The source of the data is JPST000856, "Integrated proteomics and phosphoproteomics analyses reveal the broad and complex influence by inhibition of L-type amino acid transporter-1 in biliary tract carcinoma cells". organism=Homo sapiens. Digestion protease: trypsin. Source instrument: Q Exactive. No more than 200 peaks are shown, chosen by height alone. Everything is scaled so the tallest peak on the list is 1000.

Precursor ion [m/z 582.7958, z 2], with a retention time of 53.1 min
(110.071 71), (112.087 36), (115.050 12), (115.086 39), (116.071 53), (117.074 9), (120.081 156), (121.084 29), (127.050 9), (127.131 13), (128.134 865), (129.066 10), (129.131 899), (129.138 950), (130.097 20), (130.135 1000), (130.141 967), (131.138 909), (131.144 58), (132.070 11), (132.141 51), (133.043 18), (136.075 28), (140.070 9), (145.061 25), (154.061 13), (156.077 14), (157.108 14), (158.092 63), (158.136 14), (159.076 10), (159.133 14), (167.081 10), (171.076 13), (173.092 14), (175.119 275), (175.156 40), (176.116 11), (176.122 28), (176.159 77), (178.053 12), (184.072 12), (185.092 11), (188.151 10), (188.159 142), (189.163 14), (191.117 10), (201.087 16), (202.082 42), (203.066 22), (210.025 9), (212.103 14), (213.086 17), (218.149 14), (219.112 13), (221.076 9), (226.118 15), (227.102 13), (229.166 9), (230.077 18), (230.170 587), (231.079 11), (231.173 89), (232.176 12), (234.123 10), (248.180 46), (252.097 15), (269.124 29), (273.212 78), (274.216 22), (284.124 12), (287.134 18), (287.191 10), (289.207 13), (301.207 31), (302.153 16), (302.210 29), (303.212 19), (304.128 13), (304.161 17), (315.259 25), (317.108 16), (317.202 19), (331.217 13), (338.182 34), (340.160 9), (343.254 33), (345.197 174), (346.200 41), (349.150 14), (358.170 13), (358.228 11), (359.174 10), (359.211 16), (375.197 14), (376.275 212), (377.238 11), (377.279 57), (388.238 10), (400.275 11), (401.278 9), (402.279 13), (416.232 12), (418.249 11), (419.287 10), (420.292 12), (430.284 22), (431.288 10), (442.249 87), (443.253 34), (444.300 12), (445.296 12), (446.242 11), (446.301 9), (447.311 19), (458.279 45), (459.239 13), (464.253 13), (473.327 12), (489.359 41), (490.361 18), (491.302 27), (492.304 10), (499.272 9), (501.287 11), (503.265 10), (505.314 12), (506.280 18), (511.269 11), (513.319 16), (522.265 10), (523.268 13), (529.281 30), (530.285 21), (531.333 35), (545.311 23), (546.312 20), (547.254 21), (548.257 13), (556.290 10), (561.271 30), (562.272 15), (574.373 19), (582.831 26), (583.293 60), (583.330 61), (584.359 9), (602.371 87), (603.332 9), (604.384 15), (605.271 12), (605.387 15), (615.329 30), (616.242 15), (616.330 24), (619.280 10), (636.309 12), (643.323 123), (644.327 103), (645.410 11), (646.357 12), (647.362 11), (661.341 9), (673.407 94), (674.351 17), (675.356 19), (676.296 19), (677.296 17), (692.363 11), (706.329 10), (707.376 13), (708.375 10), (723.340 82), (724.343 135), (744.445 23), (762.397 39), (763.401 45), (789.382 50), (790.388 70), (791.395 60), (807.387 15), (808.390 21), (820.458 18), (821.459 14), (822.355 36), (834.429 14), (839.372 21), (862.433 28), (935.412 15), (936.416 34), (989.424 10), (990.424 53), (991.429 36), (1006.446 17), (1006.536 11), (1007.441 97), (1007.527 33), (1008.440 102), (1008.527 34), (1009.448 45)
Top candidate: [TMT6plex]-PDSNFAER
Estimated probability: 0.99
Close rivals: none found
Mods: a TMT 6/10/11-plex tag on the N-terminus | Calculated mass: 1163.5774 Da | Intensity explained: 66% | Backbone bonds with an ion: 6 of 7 | Protein: 2-hydroxyacyl-CoA lyase 1 (HACL1, Q9UJ83) | Location: 2-9 | Measured neutral mass: 1163.577 Da | Order not shown by the fragments: P1-D2
Fragment assignments: 112.087 = imm(R-NH3), 120.081 = imm(F), 121.084 = imm(F) iso1, 127.131 = reporter ion, 128.134 = reporter ion, 129.131 = reporter ion, 129.138 = reporter ion, 130.135 = reporter ion, 130.141 = reporter ion, 131.138 = reporter ion, 131.144 = reporter ion, 132.141 = reporter ion iso1, 157.108 = y(1)-H2O, 158.092 = y(1)-NH3, 175.119 = y(1), 176.122 = y(1) iso1, 230.170 = whole tag, 231.173 = whole tag iso1, 232.176 = whole tag iso2, 287.134 = y(2)-NH3, 304.161 = y(2), 317.108 = int. DSN, 349.150 = int. SNF, 358.170 = y(3)-NH3, 375.197 = y(3), 442.249 = b(2), 443.253 = b(2) iso1, 501.287 = a(3), 511.269 = b(3)-H2O, 522.265 = y(4), 529.281 = b(3), 530.285 = b(3) iso1, 615.329 = a(4), 616.330 = a(4) iso1, 619.280 = y(5)-NH3, 636.309 = y(5), 643.323 = b(4), 644.327 = b(4) iso1, 723.340 = y(6), 762.397 = a(5), 790.388 = b(5), 791.395 = b(5) iso1